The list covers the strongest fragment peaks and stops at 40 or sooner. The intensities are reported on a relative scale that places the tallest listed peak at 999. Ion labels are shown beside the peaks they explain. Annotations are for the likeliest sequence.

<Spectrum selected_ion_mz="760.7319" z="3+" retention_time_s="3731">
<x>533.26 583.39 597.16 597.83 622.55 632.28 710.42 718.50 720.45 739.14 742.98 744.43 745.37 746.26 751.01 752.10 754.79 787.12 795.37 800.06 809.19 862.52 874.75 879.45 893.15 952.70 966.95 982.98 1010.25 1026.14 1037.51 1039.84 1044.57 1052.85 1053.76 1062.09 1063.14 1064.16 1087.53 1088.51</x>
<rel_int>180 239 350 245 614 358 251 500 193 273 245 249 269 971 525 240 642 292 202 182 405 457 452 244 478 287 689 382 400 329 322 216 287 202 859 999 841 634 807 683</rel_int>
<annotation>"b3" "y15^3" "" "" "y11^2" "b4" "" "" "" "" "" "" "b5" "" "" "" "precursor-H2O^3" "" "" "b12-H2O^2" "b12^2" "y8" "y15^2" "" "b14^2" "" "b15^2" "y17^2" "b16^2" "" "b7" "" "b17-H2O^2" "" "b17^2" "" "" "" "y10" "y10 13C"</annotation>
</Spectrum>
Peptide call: [+229.1629]-SSEVLYERPQPTPAFSSR [0.99]
Modifications: a TMT 6/10/11-plex tag on the N-terminus | Molecular formula: C98[13C]4H159N26[15N]O32 | Calculated mass: 2279.1749 Da | Precursor error: -0.5 ppm | Matched intensity: 51% | Bonds covered: 12 of 17 | From protein: Coiled-coil domain-containing protein 120 (CCDC120, Q96HB5) | Location: 393-410 | Order taken from the database: S2-E3, Y6-E7, P9-Q10, P11-T12, P13-A14

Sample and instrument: The sample material stems from Homo sapiens. Conditions of this sample: fraction: 17. Proteins were proteolysed with trypsin. Tandem mass spectra were obtained on Orbitrap Fusion Lumos by means of CID fragmentation. MS2 resolution: low (0.5 m/z tolerance).